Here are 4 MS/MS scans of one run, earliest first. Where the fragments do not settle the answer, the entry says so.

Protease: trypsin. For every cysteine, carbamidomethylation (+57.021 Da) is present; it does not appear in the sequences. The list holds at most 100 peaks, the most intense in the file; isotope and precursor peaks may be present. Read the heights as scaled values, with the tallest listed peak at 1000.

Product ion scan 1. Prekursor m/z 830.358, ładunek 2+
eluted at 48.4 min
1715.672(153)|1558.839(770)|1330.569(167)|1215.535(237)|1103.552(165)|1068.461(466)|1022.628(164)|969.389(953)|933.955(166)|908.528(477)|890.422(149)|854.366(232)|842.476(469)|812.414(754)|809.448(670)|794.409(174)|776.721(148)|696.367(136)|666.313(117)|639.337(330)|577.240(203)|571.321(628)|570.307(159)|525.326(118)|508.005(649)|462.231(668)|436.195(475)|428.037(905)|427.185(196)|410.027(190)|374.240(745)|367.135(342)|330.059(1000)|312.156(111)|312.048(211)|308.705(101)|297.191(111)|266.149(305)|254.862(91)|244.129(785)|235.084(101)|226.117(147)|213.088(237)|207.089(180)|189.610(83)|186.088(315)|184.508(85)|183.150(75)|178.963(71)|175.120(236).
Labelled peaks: 175.120: y1 +R | 462.231: y4 +GTE | 854.366: y7 +NYD | 969.389: y8 +D | 1068.461: y9 +V | 1215.535: y10 +F | 1330.569: y11 +D | 213.088: b2-H2O | 312.156: b3-H2O | 427.185: b4-H2O
Match: ETVDFVDNYDGTER (99%)

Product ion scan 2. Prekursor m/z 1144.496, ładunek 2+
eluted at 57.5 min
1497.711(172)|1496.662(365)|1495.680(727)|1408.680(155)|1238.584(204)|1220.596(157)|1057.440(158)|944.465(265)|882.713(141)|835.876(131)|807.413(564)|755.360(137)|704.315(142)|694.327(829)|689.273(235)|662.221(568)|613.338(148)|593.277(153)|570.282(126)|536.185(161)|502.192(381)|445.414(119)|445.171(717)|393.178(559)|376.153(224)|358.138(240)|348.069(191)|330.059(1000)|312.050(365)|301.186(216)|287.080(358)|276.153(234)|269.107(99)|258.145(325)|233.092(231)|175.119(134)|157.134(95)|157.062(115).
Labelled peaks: 276.153: y2 +EK | 593.277: y5 +STE | 694.327: y6 +T | 807.413: y7 +I | 944.465: y8 +H | 1238.584: y10 +YM | 1495.680: y13 +GAE | 376.153: b3 +(pyro)-QTY | 536.185: b4 +C | 258.145: y2-H2O | 358.138: b3-H2O | 662.221: b6-H2O | 269.107: MH internal
Match: (pyro)-QTYCGSIGAEYMHITSTEEK (90%)

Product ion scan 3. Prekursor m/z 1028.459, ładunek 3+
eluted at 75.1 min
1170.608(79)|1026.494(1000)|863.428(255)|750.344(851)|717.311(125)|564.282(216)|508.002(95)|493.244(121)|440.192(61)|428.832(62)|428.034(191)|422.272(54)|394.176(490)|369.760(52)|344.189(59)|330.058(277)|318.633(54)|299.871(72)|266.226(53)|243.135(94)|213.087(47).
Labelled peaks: 394.176: y3 +CSK | 493.244: y4 +V | 564.282: y5 +A | 750.344: y7 +GE | 863.428: y8 +L | 1026.494: y9 +Y | 213.087: b2-H2O | 717.311: b6-H2O | 243.135: LE internal
Match: ETLEDFYQQAANCSADTIYLGEAVCSK (60%)

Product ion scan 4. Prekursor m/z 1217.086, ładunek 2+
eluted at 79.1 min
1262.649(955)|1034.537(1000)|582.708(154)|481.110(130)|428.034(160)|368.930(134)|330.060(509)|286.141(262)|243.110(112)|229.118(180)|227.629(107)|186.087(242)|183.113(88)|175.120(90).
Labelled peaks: 175.120: y1 +R | 1034.537: y10 | 1262.649: y12 +EV | 229.118: b2 +DL | 286.141: b3 +G | 186.087: NA internal | 243.110: ANG internal
Match: DLGIEDNDWIEVFNANGALTAR (60%)